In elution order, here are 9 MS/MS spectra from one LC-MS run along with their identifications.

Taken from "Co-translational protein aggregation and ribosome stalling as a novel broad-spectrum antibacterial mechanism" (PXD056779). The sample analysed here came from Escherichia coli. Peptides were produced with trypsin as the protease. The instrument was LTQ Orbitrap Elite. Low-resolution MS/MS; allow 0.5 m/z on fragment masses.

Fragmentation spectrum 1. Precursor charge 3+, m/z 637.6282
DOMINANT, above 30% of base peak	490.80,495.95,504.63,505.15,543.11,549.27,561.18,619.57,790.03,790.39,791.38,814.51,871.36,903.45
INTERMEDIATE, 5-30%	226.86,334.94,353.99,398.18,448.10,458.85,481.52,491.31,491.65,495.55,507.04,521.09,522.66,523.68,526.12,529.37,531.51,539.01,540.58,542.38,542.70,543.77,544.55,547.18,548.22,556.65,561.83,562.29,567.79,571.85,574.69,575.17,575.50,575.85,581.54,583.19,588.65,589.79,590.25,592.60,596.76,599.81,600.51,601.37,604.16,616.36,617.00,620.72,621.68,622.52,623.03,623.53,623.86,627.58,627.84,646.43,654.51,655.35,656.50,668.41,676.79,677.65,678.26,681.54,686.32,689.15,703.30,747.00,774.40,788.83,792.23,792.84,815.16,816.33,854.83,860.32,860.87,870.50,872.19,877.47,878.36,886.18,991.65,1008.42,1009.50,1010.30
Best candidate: IGDRVSGEGHITC(+57.02)GHC(+57.02)R - secure, 99%
Intensity explained: 28%
Matched peaks:
490.80 y13^3
495.95 b10-H2O^2
505.15 b10^2
529.37 y4
549.27 y9^2
561.18 b11^2
689.15 y5
788.83 b15^2
790.39 y6
791.38 y6 iso1
814.51 b8
871.36 b9 or y15^2
903.45 y7
1008.42 b10

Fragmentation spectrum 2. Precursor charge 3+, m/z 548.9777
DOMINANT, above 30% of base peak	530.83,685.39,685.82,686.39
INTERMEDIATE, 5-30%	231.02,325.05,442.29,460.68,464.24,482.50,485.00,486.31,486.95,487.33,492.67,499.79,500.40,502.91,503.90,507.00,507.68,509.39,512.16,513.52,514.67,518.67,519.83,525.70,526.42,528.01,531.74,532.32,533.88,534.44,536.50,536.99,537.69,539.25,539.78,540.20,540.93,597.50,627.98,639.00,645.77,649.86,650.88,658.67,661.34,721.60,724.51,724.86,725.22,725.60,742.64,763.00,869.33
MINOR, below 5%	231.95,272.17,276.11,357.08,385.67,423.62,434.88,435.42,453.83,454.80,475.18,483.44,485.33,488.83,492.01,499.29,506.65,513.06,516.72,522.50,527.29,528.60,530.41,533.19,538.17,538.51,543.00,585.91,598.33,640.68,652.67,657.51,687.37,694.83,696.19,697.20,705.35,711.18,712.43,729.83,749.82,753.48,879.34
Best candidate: FKAGATADLGVSVRPR - secure, 99%
Intensity explained: 17%
Matched peaks:
272.17 y2
276.11 b2
475.18 b5
499.79 y9^2
526.42 y10-H2O^2
649.86 y13^2
685.39 y14^2

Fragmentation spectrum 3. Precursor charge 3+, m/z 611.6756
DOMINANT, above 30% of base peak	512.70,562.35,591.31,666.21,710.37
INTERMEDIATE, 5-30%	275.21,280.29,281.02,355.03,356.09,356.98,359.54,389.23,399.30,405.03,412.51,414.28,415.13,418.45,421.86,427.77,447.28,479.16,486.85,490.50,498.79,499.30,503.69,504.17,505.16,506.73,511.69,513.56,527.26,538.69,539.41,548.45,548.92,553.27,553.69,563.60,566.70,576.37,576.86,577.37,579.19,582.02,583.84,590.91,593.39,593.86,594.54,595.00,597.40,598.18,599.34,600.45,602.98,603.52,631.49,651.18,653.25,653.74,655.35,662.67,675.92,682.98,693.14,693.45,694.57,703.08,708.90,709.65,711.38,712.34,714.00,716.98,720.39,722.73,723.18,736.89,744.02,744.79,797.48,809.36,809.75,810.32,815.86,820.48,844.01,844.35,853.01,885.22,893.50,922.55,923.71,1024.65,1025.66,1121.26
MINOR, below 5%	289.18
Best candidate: IKADVPTVSLVGYTNAGK - secure, 99%
Intensity explained: 33%
Matched peaks:
275.21 y3
389.23 y4
447.28 b9-H2O^2
499.30 a5
512.70 b10^2
527.26 b5
562.35 b11^2
582.02 b12-H2O^2
591.31 b12^2
653.25 y6
710.37 y7
711.38 y7 iso1
723.18 b14^2
809.36 y8
844.01 b17^2
893.50 b9-H2O
922.55 y9
1024.65 b10
1025.66 b10 iso1

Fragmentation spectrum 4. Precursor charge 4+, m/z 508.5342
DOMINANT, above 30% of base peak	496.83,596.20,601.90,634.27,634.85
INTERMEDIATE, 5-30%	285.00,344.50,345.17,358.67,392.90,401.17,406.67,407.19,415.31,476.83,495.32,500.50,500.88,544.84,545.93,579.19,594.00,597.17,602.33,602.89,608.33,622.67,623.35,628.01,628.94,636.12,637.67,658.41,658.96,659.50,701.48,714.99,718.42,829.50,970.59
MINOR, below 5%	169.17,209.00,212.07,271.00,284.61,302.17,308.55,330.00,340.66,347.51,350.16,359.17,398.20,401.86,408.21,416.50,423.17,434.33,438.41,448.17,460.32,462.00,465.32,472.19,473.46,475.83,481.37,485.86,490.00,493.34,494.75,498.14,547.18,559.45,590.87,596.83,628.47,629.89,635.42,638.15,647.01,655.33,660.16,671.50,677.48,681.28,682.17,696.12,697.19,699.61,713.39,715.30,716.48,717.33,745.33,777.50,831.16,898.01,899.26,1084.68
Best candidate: MNKTQLIDVIAEKAELSK - secure, 99%
Intensity explained: 29%
Matched peaks:
415.31 b7^2
596.20 y16^3
601.90 y11^2
634.27 y17^3
658.41 y12^2 or y6-NH3
714.99 y13^2

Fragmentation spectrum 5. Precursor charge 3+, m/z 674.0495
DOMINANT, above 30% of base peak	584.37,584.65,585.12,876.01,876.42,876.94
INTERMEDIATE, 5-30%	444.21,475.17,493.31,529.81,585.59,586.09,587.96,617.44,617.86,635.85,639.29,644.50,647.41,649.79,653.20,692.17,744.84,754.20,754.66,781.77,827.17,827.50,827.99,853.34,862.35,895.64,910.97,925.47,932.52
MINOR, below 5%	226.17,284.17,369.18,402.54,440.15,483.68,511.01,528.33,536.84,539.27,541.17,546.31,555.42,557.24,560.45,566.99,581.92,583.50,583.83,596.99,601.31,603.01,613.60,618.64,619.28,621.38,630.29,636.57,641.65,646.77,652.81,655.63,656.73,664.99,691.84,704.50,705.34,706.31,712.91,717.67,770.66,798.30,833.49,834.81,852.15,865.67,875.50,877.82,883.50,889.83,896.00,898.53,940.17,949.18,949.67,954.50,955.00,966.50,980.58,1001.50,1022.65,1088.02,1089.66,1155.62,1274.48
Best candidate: IGVPFVDGGVIKAEVVAHGR - secure, 99%
Intensity explained: 26%
Matched peaks:
369.18 y3
440.15 y4
539.27 y5
584.37 y17^3
617.44 y18^3
754.20 y15^2
876.01 y17^2
966.50 y9

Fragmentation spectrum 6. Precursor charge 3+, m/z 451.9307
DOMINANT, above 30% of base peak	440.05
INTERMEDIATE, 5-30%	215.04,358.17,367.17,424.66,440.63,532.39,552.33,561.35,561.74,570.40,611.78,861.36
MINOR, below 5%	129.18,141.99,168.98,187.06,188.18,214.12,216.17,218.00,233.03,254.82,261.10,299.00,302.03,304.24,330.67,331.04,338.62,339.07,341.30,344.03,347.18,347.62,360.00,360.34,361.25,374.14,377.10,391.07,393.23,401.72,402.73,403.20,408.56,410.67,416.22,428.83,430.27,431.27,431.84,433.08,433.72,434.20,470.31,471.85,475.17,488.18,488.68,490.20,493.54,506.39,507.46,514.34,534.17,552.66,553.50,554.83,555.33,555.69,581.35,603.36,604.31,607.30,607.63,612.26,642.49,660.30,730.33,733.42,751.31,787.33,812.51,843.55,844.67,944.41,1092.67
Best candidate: ITFIGAGSTIFVK - secure, 99%
Intensity explained: 45%
Matched peaks:
215.04 b2
393.23 y3
440.05 y9^2
506.39 y4
507.46 y4 iso1
532.39 b5
554.83 b11^2
561.35 y11-H2O^2
570.40 y11^2
603.36 b6
607.30 y5
751.31 y7
861.36 y9-H2O

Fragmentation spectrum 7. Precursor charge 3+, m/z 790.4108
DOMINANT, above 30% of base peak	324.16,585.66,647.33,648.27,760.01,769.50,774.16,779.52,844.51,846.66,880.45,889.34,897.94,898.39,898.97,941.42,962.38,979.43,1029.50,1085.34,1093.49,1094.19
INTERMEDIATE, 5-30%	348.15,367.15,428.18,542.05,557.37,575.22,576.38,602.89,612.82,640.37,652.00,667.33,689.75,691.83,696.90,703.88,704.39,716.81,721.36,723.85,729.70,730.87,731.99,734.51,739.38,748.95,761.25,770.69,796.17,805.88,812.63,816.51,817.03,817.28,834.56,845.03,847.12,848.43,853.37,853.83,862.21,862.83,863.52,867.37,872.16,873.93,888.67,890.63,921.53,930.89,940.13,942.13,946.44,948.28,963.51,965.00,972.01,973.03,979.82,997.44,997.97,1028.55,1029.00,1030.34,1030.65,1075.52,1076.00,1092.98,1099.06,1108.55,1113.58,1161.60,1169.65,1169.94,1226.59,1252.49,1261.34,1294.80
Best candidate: AIENFYISNNKISDIPEFVR - secure, 99%
Intensity explained: 21%
Matched peaks:
324.16 y5^2
428.18 b4
575.22 b5
647.33 y5
704.39 b12^2
760.01 y13^2
816.51 y14^2
897.94 y15^2
962.38 y8
963.51 y8 iso1
1028.55 y17^2
1075.52 y9
1093.49 y18^2

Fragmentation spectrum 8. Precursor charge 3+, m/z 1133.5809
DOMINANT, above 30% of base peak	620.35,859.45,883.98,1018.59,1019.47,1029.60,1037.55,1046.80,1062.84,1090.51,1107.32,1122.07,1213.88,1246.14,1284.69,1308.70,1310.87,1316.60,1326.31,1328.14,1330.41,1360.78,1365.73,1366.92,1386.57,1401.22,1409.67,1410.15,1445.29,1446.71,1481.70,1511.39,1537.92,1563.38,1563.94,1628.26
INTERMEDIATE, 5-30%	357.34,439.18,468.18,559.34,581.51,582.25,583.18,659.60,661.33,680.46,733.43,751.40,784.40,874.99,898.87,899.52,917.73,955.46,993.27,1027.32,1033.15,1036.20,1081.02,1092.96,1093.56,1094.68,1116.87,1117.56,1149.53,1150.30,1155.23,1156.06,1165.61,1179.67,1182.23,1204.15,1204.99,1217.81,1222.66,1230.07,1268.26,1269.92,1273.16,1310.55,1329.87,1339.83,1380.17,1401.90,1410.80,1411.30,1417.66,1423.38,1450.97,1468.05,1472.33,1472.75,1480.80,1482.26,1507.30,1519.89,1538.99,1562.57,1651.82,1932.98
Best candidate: GGYVLKDC(+57.02)AGQPELIFIATGSEVELAVAAYEK - secure, 99%
Intensity explained: 21%
Matched peaks:
439.18 y3
581.51 y5
680.46 y6
733.43 b7
751.40 y7
874.99 b16^2
899.52 y17^2
1149.53 b11
1268.26 b24^2
1308.70 y12
1365.73 y13
1366.92 y13 iso1
1410.15 b27^2
1445.29 b28^2
1480.80 b29^2
1537.92 y15
1538.99 y15 iso1
1562.57 b30^2
1932.98 b18

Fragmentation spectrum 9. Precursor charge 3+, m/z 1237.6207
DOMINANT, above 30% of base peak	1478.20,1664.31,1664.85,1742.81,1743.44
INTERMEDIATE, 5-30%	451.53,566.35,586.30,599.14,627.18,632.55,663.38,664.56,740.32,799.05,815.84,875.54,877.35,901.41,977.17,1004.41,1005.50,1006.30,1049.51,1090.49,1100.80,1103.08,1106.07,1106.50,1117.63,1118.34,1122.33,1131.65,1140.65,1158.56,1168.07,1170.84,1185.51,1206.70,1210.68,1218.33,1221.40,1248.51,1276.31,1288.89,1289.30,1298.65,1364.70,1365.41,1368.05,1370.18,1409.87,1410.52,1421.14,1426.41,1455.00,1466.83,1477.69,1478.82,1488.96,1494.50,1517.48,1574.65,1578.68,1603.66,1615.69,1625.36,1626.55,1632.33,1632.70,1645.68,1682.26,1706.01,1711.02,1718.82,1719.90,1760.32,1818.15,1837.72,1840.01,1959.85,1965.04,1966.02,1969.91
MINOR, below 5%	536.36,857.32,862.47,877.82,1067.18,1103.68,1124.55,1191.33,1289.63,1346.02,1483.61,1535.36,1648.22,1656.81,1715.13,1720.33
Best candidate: QVGVPYIIVFLNKC(+57.02)DM(+15.99)VDDEELLELVEMEVR - secure, 99%
Intensity explained: 24%
Matched peaks:
663.38 y5
664.56 y5 iso1
875.54 y7
1004.41 y8
1005.50 y8 iso1
1103.08 b19-H2O^2
1117.63 y9
1409.87 b24-H2O^2
1421.14 y23^2
1478.20 y24^2
1615.69 y26^2
1664.31 y27^2
1718.82 y14
1719.90 y14 iso1
1742.81 y29^2
1965.04 y16
1966.02 y16 iso1